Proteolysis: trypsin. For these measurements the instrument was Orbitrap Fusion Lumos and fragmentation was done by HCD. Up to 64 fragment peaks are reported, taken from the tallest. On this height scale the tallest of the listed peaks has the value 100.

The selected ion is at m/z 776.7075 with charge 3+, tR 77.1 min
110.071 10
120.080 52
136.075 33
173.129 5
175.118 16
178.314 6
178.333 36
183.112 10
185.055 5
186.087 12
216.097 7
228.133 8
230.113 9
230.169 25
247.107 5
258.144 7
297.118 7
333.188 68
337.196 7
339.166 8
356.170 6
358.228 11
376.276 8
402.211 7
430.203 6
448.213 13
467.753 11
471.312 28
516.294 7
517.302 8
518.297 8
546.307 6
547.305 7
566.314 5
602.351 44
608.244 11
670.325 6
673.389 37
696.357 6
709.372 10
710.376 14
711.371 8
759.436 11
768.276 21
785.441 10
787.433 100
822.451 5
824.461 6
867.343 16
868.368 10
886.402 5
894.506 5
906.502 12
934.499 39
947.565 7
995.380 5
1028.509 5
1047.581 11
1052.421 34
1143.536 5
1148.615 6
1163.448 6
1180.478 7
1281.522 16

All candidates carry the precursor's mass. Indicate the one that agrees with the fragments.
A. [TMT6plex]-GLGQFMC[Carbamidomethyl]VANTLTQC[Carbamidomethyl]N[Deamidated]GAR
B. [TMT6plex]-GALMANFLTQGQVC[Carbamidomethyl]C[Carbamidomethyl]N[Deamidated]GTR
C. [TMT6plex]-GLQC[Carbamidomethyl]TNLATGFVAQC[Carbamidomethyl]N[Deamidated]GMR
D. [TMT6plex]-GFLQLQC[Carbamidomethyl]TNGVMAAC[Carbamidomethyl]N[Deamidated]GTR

B, [TMT6plex]-GALMANFLTQGQVC[Carbamidomethyl]C[Carbamidomethyl]N[Deamidated]GTR. Matched b and y ions stand at 1 for A, 16 for B, 1 for C and 4 for D.

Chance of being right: 0.99
Assignments:
mz,ion
120.080,immonium F
175.118,y1
186.087,int(AN)
216.097,y4-NH3++
228.133,int(QV)
230.113,int(TQ)
230.169,tag ion
333.188,y3
358.228,b2
430.203,y4-H2O
448.213,y4
471.312,b3
602.351,b4
608.244,y5
673.389,b5
759.436,a6
768.276,y6
787.433,b6
867.343,y7
906.502,a7
934.499,b7
1047.581,b8
1052.421,y9
1163.448,y10-NH3
1180.478,y10
1281.522,y11